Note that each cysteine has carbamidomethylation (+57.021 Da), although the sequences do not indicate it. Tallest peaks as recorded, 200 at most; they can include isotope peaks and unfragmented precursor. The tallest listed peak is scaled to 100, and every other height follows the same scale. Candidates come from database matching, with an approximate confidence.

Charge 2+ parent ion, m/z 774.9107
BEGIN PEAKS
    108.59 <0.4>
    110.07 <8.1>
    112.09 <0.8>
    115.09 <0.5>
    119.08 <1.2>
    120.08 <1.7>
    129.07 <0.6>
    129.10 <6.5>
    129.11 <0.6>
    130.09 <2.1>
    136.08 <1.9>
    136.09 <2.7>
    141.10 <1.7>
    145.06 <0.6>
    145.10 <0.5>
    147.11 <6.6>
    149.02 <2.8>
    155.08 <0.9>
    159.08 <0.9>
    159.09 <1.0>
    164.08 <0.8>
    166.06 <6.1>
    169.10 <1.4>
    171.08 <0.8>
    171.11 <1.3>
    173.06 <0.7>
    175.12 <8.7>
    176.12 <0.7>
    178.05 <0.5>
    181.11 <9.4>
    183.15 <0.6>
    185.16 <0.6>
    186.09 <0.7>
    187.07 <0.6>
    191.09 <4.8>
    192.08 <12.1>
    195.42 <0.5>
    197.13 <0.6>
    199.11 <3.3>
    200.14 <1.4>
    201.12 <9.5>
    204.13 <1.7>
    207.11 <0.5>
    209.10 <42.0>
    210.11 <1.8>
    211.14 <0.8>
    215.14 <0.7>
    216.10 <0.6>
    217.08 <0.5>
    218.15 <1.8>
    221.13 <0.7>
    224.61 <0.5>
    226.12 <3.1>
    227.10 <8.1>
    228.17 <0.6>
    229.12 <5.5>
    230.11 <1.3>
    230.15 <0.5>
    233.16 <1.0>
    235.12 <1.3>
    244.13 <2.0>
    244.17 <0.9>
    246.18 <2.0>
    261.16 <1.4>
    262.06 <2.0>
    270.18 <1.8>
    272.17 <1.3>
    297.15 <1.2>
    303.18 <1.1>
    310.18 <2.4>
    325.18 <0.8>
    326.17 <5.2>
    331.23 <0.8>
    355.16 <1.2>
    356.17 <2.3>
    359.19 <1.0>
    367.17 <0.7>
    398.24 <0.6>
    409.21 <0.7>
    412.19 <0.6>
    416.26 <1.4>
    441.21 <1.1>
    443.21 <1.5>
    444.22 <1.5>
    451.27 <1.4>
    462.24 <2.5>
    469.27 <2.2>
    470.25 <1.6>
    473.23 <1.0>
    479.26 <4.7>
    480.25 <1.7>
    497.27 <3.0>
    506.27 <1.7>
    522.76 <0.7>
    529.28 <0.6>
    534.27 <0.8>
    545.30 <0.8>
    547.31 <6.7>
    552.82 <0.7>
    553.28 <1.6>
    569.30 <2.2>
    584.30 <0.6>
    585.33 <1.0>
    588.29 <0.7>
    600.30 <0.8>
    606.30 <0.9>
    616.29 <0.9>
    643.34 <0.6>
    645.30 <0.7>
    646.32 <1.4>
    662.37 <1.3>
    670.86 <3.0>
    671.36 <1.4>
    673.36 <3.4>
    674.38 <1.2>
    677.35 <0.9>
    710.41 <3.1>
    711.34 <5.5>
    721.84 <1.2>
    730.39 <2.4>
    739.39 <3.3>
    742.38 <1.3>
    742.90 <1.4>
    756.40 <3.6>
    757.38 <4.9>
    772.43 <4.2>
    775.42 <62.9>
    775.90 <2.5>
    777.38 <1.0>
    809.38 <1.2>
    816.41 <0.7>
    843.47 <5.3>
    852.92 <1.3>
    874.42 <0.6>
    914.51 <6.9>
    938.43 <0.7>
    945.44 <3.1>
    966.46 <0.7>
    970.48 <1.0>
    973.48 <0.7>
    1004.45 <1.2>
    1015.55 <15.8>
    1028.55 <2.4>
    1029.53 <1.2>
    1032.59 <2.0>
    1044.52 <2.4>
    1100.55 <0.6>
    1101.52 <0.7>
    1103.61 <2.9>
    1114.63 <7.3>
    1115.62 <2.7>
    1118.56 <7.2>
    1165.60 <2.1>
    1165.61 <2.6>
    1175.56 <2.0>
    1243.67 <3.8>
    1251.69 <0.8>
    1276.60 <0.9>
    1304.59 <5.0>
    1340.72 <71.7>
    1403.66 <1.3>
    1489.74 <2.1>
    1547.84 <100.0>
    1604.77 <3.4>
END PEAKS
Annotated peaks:
| m/z | ion |
|---|---|
| 175.12 | y1 +R |
| 416.26 | y4 +GAI |
| 545.30 | y5 +E |
| 772.43 | y7 +LN |
| 1015.55 | y9 +RS |
| 261.16 | b2 +FL |
| 777.38 | b7 |
| 233.16 | a2 |
| 112.09 | imm. R-NH3 |
| 120.08 | imm. F |
| 129.11 | imm. R |
| 176.12 | y1 iso1 |
Assignment: FLDTGRSLNEGAIR
Est. probability: 90%
Mods: none
Chemical formula: C66H109N21O22
Calculated monoisotopic mass: 1547.8056 Da
Mass error: +0.8 ppm
Explained intensity: 6%
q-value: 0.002
Taxon: Streptomyces rimosus
Neutral mass: 1547.807 Da

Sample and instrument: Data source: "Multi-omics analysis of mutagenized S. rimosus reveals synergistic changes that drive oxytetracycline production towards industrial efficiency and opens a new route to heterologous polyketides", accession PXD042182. The sample under study is from Streptomyces rimosus subsp. rimosus. The protein sample was treated with trypsin for digestion. These spectra were measured on Q Exactive HF. Note that fragments of known charge are reported as if singly charged.